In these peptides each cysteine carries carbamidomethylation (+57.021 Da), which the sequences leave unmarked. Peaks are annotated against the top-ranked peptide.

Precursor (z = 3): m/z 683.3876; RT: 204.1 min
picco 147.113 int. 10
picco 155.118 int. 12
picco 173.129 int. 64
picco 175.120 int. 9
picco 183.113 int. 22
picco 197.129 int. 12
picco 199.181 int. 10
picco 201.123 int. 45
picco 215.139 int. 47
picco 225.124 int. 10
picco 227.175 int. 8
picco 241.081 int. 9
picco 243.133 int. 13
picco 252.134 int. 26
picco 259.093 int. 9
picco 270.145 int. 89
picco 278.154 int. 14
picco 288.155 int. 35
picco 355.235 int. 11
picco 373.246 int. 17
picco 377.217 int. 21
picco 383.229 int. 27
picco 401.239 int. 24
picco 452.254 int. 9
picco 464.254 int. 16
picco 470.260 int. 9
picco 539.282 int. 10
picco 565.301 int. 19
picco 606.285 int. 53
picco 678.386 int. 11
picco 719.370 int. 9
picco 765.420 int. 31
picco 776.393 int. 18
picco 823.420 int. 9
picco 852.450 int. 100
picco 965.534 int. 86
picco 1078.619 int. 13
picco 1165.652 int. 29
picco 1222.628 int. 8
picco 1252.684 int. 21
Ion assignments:
- y1, 147.113
- y2, 278.154
- y4, 464.254
- y5, 565.301
- y6, 678.386
- y7, 765.420
- y8, 852.450
- y9, 965.534
- y10, 1078.619
- y11, 1165.652
- y12, 1252.684
- ISS-H2O internal, 270.145
- ISS internal, 288.155
- ISSI internal, 401.239
Shortlist:
1. (ac)-NVDLAKISSILSSLTSVMK | very likely
Formula: C89H158N22O30S; Precursor error: +8.5 ppm; Cleavages seen: 11 of 18; Source protein: Regulation of nuclear pre-mRNA domain-containing protein 2 (RPRD2, Q5VT52); Protein positions: 450-468; Taxon: Homo sapiens; Residues the ladder does not order: N1-I7, S16-V17

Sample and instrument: Sample from Homo sapiens. Sample conditions: material: cell line; strain: OVCAR5. Fragmentation = HCD.